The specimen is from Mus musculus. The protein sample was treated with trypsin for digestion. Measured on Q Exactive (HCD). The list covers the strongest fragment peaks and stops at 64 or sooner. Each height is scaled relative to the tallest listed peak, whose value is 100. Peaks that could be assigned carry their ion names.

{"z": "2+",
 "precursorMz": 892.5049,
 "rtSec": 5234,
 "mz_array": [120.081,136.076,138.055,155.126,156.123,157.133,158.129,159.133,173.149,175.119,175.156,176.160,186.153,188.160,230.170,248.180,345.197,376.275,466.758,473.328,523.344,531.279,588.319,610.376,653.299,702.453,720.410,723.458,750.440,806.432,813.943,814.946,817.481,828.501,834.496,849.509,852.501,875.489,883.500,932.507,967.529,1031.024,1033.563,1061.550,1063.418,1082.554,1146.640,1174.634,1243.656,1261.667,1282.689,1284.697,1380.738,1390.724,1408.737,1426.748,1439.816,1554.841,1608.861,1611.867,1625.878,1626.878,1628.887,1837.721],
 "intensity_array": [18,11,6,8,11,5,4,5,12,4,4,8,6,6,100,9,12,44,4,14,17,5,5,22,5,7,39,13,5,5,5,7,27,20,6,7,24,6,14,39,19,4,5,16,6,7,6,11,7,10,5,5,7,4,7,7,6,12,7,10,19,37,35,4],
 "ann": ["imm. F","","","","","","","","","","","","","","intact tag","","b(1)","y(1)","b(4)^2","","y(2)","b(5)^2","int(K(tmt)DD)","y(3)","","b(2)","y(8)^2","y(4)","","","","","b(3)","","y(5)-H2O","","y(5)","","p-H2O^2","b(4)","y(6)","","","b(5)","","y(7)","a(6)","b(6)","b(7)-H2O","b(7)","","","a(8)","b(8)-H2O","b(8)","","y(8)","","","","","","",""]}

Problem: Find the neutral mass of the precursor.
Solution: 1782.995 Da, calculated as (m/z − 1.00728) × 2.

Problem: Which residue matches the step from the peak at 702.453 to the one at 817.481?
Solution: A gap of 115.028 fits aspartate (D), residue mass 115.027.

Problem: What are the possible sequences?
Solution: (tmt)-DK(tmt)DDELSFK(tmt) - near certain

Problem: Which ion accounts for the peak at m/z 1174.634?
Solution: m/z 1174.634 is assigned as b(6), that is, the first 6 residues (DKDDEL), charge 1+.

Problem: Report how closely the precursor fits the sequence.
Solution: Theory gives m/z 892.5059; the error is then -1.1 ppm.

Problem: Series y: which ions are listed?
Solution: y1, y2, y3, y4, y5, y6, y7 and y8.